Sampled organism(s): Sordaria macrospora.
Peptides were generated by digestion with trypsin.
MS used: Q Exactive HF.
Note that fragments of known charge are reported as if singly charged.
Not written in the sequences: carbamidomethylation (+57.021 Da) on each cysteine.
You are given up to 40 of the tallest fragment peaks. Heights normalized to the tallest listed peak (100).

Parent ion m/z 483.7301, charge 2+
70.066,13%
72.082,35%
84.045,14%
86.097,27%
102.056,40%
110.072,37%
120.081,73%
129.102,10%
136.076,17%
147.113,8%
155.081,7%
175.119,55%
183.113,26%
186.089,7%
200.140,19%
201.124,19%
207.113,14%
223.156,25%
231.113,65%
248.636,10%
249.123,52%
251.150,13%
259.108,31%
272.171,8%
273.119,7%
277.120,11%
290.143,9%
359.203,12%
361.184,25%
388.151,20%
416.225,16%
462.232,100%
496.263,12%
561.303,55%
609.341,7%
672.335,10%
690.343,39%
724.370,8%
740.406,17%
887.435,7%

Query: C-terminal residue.
The residue is arginine (R).

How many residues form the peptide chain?
Residue count: 8.

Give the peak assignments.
[(72.08, "V immonium"), (84.05, "E-H2O immonium"), (102.06, "a1"), (120.08, "F immonium"), (175.12, "y1"), (183.11, "int. VT-H2O"), (201.12, "int. VT"), (249.12, "a2"), (259.11, "b2-H2O"), (273.12, "y2-NH3"), (277.12, "b2"), (290.14, "y2"), (361.18, "y3"), (388.15, "b3-H2O"), (462.23, "y4"), (561.30, "y5"), (672.34, "y6-H2O"), (690.34, "y6")]

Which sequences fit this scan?
#1 EFEVTADR - 99%

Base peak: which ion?
The identity of the m/z 462.232 peak is y4: the last 4 residues (TADR), charge 1+.